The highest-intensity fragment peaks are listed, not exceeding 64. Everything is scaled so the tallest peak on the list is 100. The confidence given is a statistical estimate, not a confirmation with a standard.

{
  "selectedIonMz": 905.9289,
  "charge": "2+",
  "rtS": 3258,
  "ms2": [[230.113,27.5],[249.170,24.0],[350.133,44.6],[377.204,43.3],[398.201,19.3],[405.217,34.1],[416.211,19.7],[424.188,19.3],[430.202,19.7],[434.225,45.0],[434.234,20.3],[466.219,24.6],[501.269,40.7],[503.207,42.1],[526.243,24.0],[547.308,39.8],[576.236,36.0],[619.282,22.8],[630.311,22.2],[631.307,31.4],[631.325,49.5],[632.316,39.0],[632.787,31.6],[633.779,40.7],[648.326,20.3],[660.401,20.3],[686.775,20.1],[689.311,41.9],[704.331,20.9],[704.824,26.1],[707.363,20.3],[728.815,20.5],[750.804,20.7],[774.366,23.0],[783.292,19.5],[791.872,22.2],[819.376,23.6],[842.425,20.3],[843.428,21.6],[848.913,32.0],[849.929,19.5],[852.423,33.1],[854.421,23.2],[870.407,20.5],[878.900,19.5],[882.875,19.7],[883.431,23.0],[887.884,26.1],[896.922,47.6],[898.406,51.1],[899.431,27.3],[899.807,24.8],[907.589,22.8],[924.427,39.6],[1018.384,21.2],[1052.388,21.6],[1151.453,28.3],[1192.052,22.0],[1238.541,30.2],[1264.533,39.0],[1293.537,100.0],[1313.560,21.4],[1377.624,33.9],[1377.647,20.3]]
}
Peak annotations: 377.204 [y3 +ETK]; 434.225 [y4 +G]; 547.308 [y5 +I]; 660.401 [y6 +L]; 503.207 [b4]; 1052.388 [b8]; 1151.453 [b9 +V]; 576.236 [b9^2]; 1264.533 [b10 +L]; 632.787 [b10^2]; 1377.624 [b11 +I]; 689.311 [b11^2]; 416.211 [y4-18]; 896.922 [precursor-18^2]
ID: N[+0.9840]GC[+71.0371]RPYC[+71.0371]DVLIGETK
Certainty: low

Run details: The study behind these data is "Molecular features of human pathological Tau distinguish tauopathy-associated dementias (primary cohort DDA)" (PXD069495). Species: Homo sapiens. Experimental condition: material: cerebral cortex; clinical group: Alzheimer disease; extract: sarkosyl-insoluble fraction. The proteins had been digested by trypsin. Instrument used: timsTOF Pro.